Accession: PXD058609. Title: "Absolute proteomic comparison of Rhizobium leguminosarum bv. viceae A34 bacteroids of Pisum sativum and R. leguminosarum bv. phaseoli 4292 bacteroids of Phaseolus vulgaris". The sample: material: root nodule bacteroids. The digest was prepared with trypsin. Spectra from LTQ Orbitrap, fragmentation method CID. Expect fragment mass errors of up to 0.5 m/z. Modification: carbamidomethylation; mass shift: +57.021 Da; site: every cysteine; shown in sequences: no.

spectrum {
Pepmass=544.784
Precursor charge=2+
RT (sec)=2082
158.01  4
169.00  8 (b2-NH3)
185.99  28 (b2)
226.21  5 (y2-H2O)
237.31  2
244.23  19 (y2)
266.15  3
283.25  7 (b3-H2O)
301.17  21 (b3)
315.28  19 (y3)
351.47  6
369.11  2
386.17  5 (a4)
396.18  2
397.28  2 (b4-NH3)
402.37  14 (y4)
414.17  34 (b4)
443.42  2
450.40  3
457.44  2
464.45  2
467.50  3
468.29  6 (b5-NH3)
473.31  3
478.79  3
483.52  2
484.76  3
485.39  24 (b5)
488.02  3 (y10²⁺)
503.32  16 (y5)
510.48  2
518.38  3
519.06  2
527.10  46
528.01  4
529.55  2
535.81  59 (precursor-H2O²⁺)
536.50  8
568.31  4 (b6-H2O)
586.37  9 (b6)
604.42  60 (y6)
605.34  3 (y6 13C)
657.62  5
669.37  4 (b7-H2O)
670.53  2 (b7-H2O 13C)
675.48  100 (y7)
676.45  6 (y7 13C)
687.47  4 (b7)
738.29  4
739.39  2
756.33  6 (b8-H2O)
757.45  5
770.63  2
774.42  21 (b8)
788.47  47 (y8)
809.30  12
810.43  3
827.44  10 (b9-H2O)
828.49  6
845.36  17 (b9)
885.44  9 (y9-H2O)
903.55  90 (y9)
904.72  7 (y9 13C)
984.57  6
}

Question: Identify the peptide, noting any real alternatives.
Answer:
1) NADLATTSAPK | 0.99

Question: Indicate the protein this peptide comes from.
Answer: ABC transporter substrate-binding protein (E0H31_11095, A0A8G2J119, Rhizobium leguminosarum), residues 290 to 300.

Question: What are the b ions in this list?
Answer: b2, b3, b4, b5, b6, b7, b8 and b9.